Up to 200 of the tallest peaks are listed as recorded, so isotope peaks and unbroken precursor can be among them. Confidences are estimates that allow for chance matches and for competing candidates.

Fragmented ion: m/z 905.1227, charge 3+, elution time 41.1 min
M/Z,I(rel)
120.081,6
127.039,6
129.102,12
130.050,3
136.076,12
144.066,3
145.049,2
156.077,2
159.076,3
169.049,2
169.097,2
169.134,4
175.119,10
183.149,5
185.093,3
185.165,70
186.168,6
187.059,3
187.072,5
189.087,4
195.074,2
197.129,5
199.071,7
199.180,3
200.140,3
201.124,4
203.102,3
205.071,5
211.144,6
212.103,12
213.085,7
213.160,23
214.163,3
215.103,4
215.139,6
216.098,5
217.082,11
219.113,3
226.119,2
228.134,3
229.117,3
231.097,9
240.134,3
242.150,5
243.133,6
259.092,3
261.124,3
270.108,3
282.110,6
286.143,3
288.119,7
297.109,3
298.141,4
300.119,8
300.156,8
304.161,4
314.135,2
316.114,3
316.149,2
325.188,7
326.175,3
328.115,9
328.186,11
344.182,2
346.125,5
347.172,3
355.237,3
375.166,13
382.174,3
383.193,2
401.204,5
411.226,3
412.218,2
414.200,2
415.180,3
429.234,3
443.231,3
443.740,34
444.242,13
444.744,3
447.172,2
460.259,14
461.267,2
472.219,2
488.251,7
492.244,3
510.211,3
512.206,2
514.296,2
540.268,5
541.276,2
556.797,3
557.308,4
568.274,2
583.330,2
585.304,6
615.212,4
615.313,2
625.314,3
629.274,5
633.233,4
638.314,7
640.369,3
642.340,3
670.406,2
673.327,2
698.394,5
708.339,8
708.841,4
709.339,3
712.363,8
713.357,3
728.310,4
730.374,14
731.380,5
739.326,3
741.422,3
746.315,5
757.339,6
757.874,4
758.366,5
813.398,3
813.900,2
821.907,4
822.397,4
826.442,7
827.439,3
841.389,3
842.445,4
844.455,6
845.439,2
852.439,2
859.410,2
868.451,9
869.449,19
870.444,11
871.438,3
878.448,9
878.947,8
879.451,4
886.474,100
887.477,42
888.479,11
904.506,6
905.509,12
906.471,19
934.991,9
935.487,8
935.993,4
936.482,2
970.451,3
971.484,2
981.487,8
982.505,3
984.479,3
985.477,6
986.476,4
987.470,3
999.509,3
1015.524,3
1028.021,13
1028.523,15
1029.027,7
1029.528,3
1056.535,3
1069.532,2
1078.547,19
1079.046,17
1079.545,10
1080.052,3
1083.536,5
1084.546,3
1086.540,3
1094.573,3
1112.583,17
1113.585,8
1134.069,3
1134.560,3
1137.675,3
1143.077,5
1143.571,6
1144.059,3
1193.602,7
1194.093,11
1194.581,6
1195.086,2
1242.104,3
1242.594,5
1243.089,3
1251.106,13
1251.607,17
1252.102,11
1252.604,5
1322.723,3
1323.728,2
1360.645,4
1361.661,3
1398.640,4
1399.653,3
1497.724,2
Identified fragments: 175.119 y1 | 304.161 y2 | 460.259 y3 | 886.474 y7 | 443.740 y7^2+ | 615.313 y10^2+ | 708.339 y12^2+ | 757.874 y13^2+ | 821.907 y14^2+ | 878.448 y15^2+ | 934.991 y16^2+ | 999.509 y17^2+ | 1028.021 y18^2+ | 1078.547 y19^2+ | 1143.077 y20^2+ | 1193.602 y21^2+ | 1251.106 y22^2+ | 213.160 b2 | 328.186 b3 | 429.234 b4 | 443.231 y3-NH3 | 673.327 y5-NH3 | 869.449 y7-NH3 | 984.479 y8-NH3 | 492.244 y8-H2O^2+ | 1083.536 y9-NH3 | 1398.640 y12-NH3 | 1497.724 y13-NH3 | 813.398 y14-NH3^2+ | 1069.532 y19-H2O^2+ | 1134.069 y20-H2O^2+ | 1242.104 y22-H2O^2+ | 411.226 b4-H2O | 540.268 b5-H2O | 185.165 a2 | 159.076 internal TG | 169.134 internal PV-CO | 185.093 internal DP-CO | 187.072 internal GE | 189.087 internal DT-CO | 197.129 internal PV | 199.071 internal DT-H2O | 200.140 internal QV-CO | 201.124 internal VT | 203.102 internal TE-CO | 213.085 internal DP | 215.103 internal VD | 215.139 internal EI-CO | 217.082 internal DT | 228.134 internal QV | 229.117 internal EV | 231.097 internal TE | 242.150 internal IQ | 243.133 internal EI | 259.092 internal EE | 270.108 internal ETG-H2O | 288.119 internal ETG | 298.141 internal VDT-H2O | 300.156 internal GEI | 316.114 internal GEE | 316.149 internal VDT | 328.115 internal DTE-H2O | 346.125 internal DTE | 355.237 internal IIQ | 401.204 internal TGEI | 414.200 internal QVGE | 415.180 internal VGEE | 447.172 internal DTET | 712.363 internal PVTERE | 186.168 a2 M+1 | 214.163 b2 M+1 | 444.242 y7^2+ M+1 | 444.744 y7^2+ M+2 | 461.267 y3 M+1 | 541.276 b5-H2O M+1 | 708.841 y12^2+ M+1 | 709.339 y12^2+ M+2 | 813.900 y14-NH3^2+ M+1 | 878.947 y15^2+ M+1 | 879.451 y15^2+ M+2 | 887.477 y7 M+1 | 888.479 y7 M+2 | 935.487 y16^2+ M+1 | 935.993 y16^2+ M+2 | 1028.523 y18^2+ M+1 | 1029.027 y18^2+ M+2 | 1029.528 y18^2+ M+3 | 1079.046 y19^2+ M+1 | 1079.545 y19^2+ M+2 | 1080.052 y19^2+ M+3 | 1084.546 y9-NH3 M+1 | 1143.571 y20^2+ M+1 | 1194.093 y21^2+ M+1 | 1251.607 y22^2+ M+1 | 1252.102 y22^2+ M+2 | 1252.604 y22^2+ M+3 | 1399.653 y12-NH3 M+1
First choice: LVDTETGEIIQVGEEVDPVTERER (99%)
PTMs: none; Chemical formula: C114H189N31O45; Calculated monoisotopic mass: 2712.3454 Da; Mass error: +0.3 ppm; Cleavages seen: 16 of 23; Protein: Acyl-CoA synthetase family member 3 (AA0117_g2352, A0A4Q4NU99); Residues: 360-383; Neutral mass: 2712.346 Da; Residues the ladder does not order: L1-V2, G13-E14, E15-D17, P18-E21

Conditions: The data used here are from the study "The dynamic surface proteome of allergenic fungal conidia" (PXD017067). Recorded for this sample: organism: Alternaria alternata; material: resting conidia. The digestion used trypsin. Spectrometer: Q Exactive.